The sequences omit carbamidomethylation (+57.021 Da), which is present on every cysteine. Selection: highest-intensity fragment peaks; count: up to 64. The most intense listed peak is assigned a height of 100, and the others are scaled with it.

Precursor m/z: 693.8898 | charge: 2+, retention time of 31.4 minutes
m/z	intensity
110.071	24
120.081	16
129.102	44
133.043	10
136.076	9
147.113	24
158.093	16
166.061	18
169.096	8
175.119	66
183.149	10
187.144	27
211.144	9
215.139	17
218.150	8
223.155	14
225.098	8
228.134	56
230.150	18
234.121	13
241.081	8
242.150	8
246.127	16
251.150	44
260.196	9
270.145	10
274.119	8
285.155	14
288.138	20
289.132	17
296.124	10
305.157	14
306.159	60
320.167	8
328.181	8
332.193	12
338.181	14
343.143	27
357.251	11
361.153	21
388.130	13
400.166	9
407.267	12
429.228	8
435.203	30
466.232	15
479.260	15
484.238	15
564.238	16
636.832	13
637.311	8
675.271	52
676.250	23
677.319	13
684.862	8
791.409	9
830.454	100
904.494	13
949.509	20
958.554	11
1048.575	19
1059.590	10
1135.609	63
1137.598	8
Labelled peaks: 175.119 -> y1 +R, 830.454 -> y7, 958.554 -> y8 +K, 1059.590 -> y9 +T, 328.181 -> b3 +VDL, 429.228 -> b4 +T, 158.093 -> y1-NH3, 133.043 -> Imm-C(cam)
Assignment: VDLTKPLIATCR
Reliability: 65%
Could also be: LHSVCTLSTVLR at M+1 - 15%
Measured neutral mass: 1385.765 Da

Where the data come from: Material from Bos taurus was analysed. Conditions of this sample: strain: Holstein; material: rumen epithelium. Digestion enzyme: trypsin. The measurements used Q Exactive HF as the mass spectrometer and HCD for fragmentation.